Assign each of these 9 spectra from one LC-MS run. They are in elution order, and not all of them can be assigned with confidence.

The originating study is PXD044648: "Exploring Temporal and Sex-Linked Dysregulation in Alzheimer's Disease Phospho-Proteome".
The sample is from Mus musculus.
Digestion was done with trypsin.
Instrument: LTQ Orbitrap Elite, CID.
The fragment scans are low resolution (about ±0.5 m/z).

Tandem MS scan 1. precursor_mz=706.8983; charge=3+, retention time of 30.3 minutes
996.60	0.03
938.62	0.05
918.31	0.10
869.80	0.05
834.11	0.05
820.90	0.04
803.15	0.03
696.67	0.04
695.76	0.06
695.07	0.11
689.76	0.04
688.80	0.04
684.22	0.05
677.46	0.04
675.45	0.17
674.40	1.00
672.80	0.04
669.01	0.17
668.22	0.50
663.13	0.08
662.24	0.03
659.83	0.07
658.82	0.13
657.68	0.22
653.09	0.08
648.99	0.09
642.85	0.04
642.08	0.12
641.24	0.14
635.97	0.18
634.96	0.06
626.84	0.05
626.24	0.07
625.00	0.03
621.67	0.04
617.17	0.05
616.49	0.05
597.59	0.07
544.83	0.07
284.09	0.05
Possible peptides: {"DDS(ph)HSAEDS(ph)EDEKDDHK": "low, 40%", "DDSHS(ph)AEDS(ph)EDEKDDHK": "very low, 25%", "DDS(ph)HS(ph)AEDSEDEKDDHK": "very low, 25%"}
Too few site-determining ions to place the modification firmly.
Protein match: Nuclear ubiquitous casein and cyclin-dependent kinase substrate 1 (Nucks1, Q80XU3)
Annotated peaks, assuming the first:
ion	m/z
y2	284.09
y10^2+	648.99
b10^2+	617.17
b13^2+	803.15
b15^2+	918.31
y16-H3PO4^3+	635.97
parent-H3PO4^3+	674.40

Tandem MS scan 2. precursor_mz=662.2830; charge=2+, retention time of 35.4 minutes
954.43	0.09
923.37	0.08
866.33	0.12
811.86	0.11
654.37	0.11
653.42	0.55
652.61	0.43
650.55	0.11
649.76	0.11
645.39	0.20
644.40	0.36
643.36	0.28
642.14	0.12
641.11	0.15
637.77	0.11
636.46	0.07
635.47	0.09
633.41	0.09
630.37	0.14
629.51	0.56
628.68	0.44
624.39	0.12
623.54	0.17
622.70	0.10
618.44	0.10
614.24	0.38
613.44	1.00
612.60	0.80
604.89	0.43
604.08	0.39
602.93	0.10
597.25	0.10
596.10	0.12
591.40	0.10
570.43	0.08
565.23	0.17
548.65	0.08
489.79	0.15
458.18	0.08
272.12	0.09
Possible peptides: {"SPSEGPGATTS(ph)PR": "low, 60%", "SPSEGPGAT(ph)TSPR": "very low, 20%", "SPSEGPGATT(ph)SPR": "very low, 15%"}
Too few site-determining ions to place the modification firmly.
Protein match: Adenomatous polyposis coli protein (Apc, Q61315)
Annotated peaks, assuming the first:
ion	m/z
y5	641.11
y8	866.33
y9	923.37
b5	458.18
b3 or y2	272.12
y10-H3PO4 or b11-H3PO4	954.43
parent-H3PO4^2+	613.44
parent-H2O^2+	653.42

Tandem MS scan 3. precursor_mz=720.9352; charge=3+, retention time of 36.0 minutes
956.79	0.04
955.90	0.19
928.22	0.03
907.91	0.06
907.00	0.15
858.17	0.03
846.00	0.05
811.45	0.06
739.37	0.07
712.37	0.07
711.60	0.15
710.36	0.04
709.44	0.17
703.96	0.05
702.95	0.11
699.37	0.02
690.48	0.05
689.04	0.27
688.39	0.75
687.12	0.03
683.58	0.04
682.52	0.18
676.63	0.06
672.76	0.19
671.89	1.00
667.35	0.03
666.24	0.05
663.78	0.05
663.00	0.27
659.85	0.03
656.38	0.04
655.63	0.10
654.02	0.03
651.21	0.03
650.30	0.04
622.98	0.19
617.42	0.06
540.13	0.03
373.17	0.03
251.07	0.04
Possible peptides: {"LHHYDERS(ph)DGESDS(ph)PEK": "fairly high, 85%", "LHHYDERSDGES(ph)DS(ph)PEK": "very low, 5%", "LHHY(ph)DERSDGESDS(ph)PEK": "very low, 5%"}
Too few site-determining ions to place the modification firmly.
Bonds covered: 5 of 16 | Protein match: Amyloid-beta A4 precursor protein-binding family A member 1 (Apba1, B2RUJ5) | Order not shown by the fragments: L1-H2, H3-D5, E6-D9, G10-D13, P15-K17
Annotated peaks, assuming the first:
ion	m/z
y3	373.17
y4	540.13
y8	928.22
y15^2+	955.90
b2	251.07
b5	666.24
b9^2+	617.42
b13^2+	811.45
y12-H3PO4^2+	699.37
y15-H3PO4^2+	907.00
b14-H3PO4^2+	846.00
parent-H3PO4^3+	688.39
b5 isotope	667.35

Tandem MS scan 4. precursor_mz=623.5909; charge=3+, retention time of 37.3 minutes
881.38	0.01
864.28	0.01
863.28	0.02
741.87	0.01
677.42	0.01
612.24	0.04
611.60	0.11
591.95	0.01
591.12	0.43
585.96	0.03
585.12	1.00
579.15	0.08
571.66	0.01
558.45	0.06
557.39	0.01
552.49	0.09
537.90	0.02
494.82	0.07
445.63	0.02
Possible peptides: {"EEQELHDIHST(ph)RS(ph)K": "low, 50%", "EEQELHDIHS(ph)TRS(ph)K": "very low, 25%", "EEQELHDIHS(ph)T(ph)RSK": "very low, 10%"}
Too few site-determining ions to place the modification firmly.
Protein match: Neuronal membrane glycoprotein M6-a (Gpm6a, P35802)
Annotated peaks, assuming the first:
ion	m/z
y7^2+	494.82
y8^2+	552.49
b7	881.38
y9-H2O^2+	611.60
b7-H2O	863.28
parent-H3PO4^3+	591.12
b7-H2O isotope	864.28

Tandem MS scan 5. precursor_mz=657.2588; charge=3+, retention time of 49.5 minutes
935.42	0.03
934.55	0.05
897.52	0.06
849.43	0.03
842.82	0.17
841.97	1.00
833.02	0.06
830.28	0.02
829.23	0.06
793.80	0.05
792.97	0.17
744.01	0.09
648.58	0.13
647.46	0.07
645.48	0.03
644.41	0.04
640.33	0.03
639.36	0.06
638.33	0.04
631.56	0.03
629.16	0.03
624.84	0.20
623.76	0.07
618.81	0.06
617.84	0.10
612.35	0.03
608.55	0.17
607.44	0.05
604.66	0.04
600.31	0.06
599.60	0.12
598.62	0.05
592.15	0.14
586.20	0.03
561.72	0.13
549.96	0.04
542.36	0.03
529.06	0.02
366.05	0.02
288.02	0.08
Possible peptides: {"TGEPDEEEGTFRS(ph)S(ph)IR": "low, 60%", "TGEPDEEEGT(ph)FRSS(ph)IR": "very low, 15%", "TGEPDEEEGT(ph)FRS(ph)SIR": "very low, 15%"}
Too few site-determining ions to place the modification firmly.
Protein match: Phospholemman (Fxyd1, Q9Z239)
Annotated peaks, assuming the first:
ion	m/z
y8^2+	542.36
y13^3+	561.72
b6	629.16
y15-H2O^3+	617.84
b15-H3PO4^2+	849.43
b14-H3PO4^2+ or y13-H3PO4^2+	792.97
y13^2+ or b14^2+	841.97
parent-H3PO4^3+	624.84

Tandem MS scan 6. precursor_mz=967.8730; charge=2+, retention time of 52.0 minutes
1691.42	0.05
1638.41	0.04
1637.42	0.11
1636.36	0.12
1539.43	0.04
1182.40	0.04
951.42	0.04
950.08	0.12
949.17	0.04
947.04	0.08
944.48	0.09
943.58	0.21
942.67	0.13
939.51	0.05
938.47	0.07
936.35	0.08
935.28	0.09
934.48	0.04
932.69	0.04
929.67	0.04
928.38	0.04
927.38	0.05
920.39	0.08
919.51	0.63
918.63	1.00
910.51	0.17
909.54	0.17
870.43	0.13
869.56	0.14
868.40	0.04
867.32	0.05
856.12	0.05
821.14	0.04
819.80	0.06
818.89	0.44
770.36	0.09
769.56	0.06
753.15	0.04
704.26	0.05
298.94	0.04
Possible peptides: {"NAIPSDSEADS(ph)DT(ph)EVPK": "low, 40%", "NAIPS(ph)DSEADS(ph)DTEVPK": "very low, 20%", "NAIPSDS(ph)EADS(ph)DTEVPK": "very low, 15%", "NAIPS(ph)DSEADSDT(ph)EVPK": "very low, 10%"}
Too few site-determining ions to place the modification firmly.
Annotated peaks, assuming the first:
ion	m/z
y7	935.28
y13	1539.43
y13^2+	770.36
y14	1636.36
y14^2+	818.89
b3	298.94
b15	1691.42
b9-H2O	867.32
parent-H3PO4^2+	918.63
y14 isotope	1637.42

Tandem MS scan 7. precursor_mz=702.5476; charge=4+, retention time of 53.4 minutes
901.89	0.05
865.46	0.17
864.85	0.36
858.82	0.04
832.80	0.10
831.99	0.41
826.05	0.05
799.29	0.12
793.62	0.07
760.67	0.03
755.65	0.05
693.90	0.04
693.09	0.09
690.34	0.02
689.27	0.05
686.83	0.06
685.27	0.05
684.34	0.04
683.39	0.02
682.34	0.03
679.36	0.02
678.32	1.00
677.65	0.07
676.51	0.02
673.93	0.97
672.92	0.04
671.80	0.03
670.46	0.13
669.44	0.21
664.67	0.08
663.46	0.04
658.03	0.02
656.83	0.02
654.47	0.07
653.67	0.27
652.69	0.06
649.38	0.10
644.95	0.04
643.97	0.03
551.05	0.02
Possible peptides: {"NT(ph)VDLVNTHHLHSSS(ph)DDEDDRLK": "very low, 20%", "NT(ph)VDLVNTHHLHS(ph)SSDDEDDRLK": "very low, 20%", "NT(ph)VDLVNTHHLHSS(ph)SDDEDDRLK": "very low, 20%", "NTVDLVNTHHLHSS(ph)S(ph)DDEDDRLK": "very low, 5%"}
Too few site-determining ions to place the modification firmly.
Annotated peaks, assuming the first:
ion	m/z
y11^2+	673.93
b12-H3PO4^2+	682.34
y13^2+ or y20-H2O^3+	799.29
parent-H3PO4^4+	678.32

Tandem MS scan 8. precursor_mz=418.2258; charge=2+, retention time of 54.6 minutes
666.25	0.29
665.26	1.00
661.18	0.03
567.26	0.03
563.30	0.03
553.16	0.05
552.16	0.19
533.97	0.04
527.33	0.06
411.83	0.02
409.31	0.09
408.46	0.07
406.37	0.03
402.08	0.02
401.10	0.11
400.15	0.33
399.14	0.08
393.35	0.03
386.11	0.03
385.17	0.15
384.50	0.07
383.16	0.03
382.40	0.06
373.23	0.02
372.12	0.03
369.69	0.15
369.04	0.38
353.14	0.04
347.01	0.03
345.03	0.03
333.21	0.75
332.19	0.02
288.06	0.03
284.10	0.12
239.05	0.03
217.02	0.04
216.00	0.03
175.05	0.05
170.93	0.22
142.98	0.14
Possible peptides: {"AVLS(ph)PIR": "high, 99%"}
Bonds covered: 5 of 6 | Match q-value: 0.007 | Order not shown by the fragments: A1-V2
Annotated peaks:
ion	m/z
y1	175.05
y2	288.06
y3	385.17
y4	552.16
y5	665.26
y5^2+	333.21
b2	170.93
b3	284.10
b6	661.18
y5-H3PO4	567.26
b4-H3PO4	353.14
b6-H3PO4	563.30
a2	142.98
parent-H3PO4^2+	369.04
parent-H2O^2+	409.31
y3 isotope	386.11
y4 isotope	553.16
y5 isotope	666.25

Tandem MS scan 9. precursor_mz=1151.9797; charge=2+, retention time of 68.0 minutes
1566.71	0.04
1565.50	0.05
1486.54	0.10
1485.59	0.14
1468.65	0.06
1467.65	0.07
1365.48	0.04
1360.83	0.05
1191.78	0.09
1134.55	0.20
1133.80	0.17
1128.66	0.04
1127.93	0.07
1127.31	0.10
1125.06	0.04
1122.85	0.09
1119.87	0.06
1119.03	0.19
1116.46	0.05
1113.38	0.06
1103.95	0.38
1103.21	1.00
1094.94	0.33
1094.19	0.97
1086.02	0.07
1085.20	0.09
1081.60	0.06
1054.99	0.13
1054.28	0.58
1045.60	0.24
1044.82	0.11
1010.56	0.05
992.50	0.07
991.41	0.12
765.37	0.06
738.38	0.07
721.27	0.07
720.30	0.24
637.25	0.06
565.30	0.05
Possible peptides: {"HEGLAETPETS(ph)PESLSFS(ph)PK": "very low, 30%", "HEGLAETPETS(ph)PES(ph)LSFSPK": "very low, 15%", "HEGLAETPETS(ph)PESLS(ph)FSPK": "very low, 10%", "HEGLAET(ph)PETS(ph)PESLSFSPK": "very low, 5%"}
Too few site-determining ions to place the modification firmly.
Annotated peaks, assuming the first:
ion	m/z
y13	1565.50
b6	637.25
b7	738.38
y13-H3PO4	1467.65
b7-H2O	720.30
b11-H3PO4	1134.55
b13-H3PO4	1360.83
parent-H3PO4^2+	1103.21
b7-H2O isotope	721.27